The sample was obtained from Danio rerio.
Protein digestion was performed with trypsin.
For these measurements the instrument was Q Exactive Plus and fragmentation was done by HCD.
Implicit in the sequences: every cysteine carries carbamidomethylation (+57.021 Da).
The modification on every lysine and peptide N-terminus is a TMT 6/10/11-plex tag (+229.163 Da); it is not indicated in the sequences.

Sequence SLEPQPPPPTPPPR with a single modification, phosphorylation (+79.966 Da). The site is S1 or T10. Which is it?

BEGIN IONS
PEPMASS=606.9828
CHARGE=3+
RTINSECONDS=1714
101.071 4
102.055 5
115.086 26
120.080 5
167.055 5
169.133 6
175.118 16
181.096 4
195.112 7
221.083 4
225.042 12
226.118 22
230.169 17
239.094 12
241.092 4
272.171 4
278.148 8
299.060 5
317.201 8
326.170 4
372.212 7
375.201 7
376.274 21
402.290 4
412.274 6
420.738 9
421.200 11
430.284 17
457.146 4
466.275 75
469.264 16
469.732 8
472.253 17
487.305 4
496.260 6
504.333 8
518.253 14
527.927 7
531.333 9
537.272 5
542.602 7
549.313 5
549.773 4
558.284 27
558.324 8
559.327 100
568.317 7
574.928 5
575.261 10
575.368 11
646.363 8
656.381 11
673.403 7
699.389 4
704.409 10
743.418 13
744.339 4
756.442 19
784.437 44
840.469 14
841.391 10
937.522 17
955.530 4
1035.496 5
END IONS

The modified residue is T10: SLEPQPPPPT[+79.9663]PPPR. Judged by b2 at 430.284, b3 at 559.327 and b5 at 784.437, the fit is to T10 and not to S1.

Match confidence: 0.99
What each peak is:
* 175.118 = y1
* 272.171 = y2
* 466.275 = y4
* 744.339 = y6
* 841.391 = y7
* 421.200 = y7 2+
* 1035.496 = y9
* 518.253 = y9 2+
* 317.201 = b1
* 430.284 = b2
* 559.327 = b3
* 656.381 = b4
* 784.437 = b5
* 549.313 = y5-H3PO4
* 646.363 = y6-H3PO4
* 743.418 = y7-H3PO4
* 372.212 = y7-H3PO4 2+
* 840.469 = y8-H3PO4
* 420.738 = y8-H3PO4 2+
* 937.522 = y9-H3PO4
* 469.264 = y9-H3PO4 2+
* 412.274 = b2-H2O
* 402.290 = a2
* 531.333 = a3
* 756.442 = a5
* 195.112 = PP internal
* 226.118 = PQ internal
* 101.071 = Q immonium
* 102.055 = E immonium
* 230.169 = intact tag